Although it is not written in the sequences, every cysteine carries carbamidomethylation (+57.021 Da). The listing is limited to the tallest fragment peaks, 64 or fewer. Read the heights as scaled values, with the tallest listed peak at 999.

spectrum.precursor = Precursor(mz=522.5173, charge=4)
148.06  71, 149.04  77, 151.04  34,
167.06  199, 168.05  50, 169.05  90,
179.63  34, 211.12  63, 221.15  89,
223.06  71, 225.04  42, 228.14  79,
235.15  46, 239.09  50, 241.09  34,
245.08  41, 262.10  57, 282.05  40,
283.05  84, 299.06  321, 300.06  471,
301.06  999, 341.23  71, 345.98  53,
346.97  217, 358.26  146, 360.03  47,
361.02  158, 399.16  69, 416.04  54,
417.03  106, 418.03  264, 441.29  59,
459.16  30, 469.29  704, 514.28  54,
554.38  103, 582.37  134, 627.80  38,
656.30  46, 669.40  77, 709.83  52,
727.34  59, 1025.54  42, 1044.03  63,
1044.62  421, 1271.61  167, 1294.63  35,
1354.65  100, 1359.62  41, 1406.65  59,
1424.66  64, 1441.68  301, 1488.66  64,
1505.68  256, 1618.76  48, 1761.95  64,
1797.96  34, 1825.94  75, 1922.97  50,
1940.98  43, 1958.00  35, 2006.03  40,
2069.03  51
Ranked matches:
* ARLQISM[Oxidation]CQKKAKEHNE, probability 99%
Modifications: oxidation on M7; Elemental formula: C85H147N29O28S2; Matched intensity: 39%; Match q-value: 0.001; Protein match: Peptidyl-prolyl cis-trans isomerase FKBP5 (FKBP5, Q13451); Protein positions: 387-403; Termini: one end was not made by the enzyme; Order not shown by the fragments: A1-R2, C8-K11, K13-E14
Identified fragments: y1 = 148.06, b2-NH3 = 211.12, b2 = 228.14, b4²⁺ = 235.15, y2-NH3 = 245.08, y2 = 262.10, b3 = 341.23, y3 = 399.16, a4 = 441.29, b4 = 469.29, a5 = 554.38, b5 = 582.37, y10-NH3²⁺ = 627.80, y5 = 656.30, b6 = 669.40, y11²⁺ = 709.83, y6 = 727.34, prec²⁺ = 1044.03, y10 = 1271.61, y11-CH4SO = 1354.65, y12-CH4SO = 1441.68, y12-NH3 = 1488.66, y12 = 1505.68, y13 = 1618.76, b15-CH4SO = 1761.95, a15 = 1797.96, b15 = 1825.94, b16-NH3 = 1922.97

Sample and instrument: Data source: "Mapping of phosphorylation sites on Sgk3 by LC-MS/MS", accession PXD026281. This one is from Homo sapiens. Sample details: strain: HEK 293T cells (expression host); material: purified recombinant Sgk3 protein; extract: GluC digest. Digestion enzyme: Glu-C. The data come from Q Exactive. Note that fragments of known charge are reported as if singly charged.